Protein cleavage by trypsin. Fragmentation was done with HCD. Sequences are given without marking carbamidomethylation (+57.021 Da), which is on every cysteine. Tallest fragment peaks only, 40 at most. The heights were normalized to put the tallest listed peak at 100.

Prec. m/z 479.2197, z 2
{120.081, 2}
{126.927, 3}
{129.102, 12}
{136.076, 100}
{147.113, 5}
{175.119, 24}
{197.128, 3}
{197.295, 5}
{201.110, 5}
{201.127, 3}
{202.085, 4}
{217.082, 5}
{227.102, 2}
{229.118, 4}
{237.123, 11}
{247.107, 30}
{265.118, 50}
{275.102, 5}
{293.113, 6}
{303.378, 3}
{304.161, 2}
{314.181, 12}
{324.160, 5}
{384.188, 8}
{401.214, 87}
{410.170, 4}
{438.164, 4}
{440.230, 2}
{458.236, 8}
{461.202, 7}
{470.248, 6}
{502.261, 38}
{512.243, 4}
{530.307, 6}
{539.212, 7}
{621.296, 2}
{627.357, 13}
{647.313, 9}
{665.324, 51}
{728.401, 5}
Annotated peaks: y1+ 175.12; y2+ 304.16; y3+ 401.21; y4+ 502.26; y5+ 665.32; b2+ 293.11; y3-NH3+ 384.19; y5-H2O+ 647.31; y5-H2O++ 324.16; b2-H2O+ 275.10; b3-H2O+ 438.16; b4-H2O+ 539.21; a2+ 265.12; internal PE 227.10; Imm-Y 136.08
Peptide call: EYYTPER (99%)
Mods: none | Molecular formula: C43H60N10O15 | Share of listed intensity explained: 71% | Bond coverage: 5 of 6 | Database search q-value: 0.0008 | Neutral mass: 956.425 Da | Order taken from the database: E1-Y2